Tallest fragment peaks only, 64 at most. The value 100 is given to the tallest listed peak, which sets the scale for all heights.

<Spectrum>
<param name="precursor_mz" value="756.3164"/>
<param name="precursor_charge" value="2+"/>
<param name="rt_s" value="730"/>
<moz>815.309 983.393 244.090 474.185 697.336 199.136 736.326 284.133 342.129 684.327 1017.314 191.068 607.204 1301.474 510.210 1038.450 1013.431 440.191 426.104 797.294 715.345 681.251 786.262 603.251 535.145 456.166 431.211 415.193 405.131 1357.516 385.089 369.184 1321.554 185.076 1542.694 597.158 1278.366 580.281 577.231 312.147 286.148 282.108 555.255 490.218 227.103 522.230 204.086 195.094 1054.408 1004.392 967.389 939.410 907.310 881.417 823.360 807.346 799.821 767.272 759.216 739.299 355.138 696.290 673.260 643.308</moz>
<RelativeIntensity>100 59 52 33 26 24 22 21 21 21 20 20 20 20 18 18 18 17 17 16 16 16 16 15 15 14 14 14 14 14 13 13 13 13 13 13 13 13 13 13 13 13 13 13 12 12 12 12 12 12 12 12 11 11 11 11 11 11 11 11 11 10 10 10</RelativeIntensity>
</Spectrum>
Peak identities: y2 191.068, b3 244.090, int PDE 342.129, b5-18 440.191, y5-18 456.166, y5 474.185, b8 697.336, y8-18 797.294, y8 815.309, y10 983.393, b11 1038.450, y11 1054.408, b14 1321.554
Assignment: DGAVDAPAPDEPEGGD
Chance of being right: 90%
Calculated monoisotopic mass: 1510.6060 Da
Intensity explained: 36%
Bonds covered: 6 of 15
Protein match: Leukosialin (SPN, P16150)
Position in protein: 381-396
Observed mass: 1510.618 Da

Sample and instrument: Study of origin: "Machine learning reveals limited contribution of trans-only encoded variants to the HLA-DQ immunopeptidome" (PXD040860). The sample analysed here came from Homo sapiens. Sample conditions: run type: fraction series; strain: IHW09031; material: HLA-homozygous B lymphoblastoid cells; medium: RPMI with 15% fetal bovine serum and sodium pyruvate; extract: HLA-DQ-bound peptides (SPVL3 antibody affinity eluate); fraction: RP-HPLC fraction 16. Which protease was used? None; the peptides were measured undigested. Acquisition was done on TripleTOF 5600.